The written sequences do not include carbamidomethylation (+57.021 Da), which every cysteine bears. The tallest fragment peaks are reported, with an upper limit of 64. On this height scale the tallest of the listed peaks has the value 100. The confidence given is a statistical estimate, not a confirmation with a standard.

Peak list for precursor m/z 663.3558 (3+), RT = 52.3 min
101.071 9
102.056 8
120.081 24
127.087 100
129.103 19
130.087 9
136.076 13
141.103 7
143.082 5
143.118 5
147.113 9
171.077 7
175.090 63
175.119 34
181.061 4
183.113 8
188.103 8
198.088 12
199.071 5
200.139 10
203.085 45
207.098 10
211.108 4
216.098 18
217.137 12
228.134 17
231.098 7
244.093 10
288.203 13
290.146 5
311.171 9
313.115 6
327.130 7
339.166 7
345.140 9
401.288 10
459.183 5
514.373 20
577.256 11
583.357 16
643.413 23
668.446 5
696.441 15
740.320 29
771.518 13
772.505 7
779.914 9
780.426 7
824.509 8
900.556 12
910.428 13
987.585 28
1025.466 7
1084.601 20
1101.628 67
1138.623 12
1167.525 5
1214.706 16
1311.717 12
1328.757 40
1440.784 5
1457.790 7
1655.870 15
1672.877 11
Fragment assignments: 175.119 (y1); 288.203 (y2); 401.288 (y3); 514.373 (y4); 643.413 (y5); 771.518 (y6); 900.556 (y7); 987.585 (y8); 1101.628 (y9); 1214.706 (y10); 1328.757 (y11); 1457.790 (y12); 1672.877 (y14); 203.085 (b2); 1084.601 (y9-17); 1311.717 (y11-17); 1440.784 (y12-17); 1655.870 (y14-17); 175.090 (a2); 188.103 (internal-NT-28); 198.088 (internal-NT-18); 200.139 (internal-IN-28); 216.098 (internal-NT); 228.134 (internal-IN); 231.098 (internal-TE); 244.093 (internal-EN); 327.130 (internal-NTE-18); 345.140 (internal-NTE); 459.183 (internal-NTEN); 102.056 (imm. E)
Peptide: AMINTENLNSEKELILR (0.99)
Formula: C84H146N24O29S; Share of listed intensity explained: 57%; Bond coverage: 14 of 16; Protein: Tyrosine--tRNA ligase (tyrS, A0A0B7H1I0); Protein positions: 378-394; Observed mass: 1987.046 Da; Order not shown by the fragments: A1-M2, N4-T5

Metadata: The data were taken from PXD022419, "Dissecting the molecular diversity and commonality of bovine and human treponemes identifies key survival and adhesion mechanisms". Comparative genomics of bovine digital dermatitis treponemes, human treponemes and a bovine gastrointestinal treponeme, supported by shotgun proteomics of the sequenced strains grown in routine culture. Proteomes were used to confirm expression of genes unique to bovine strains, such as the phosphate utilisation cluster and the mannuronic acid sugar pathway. The sample: material: cell pellet. The peptides result from digestion with trypsin. Acquisition was done on Q Exactive.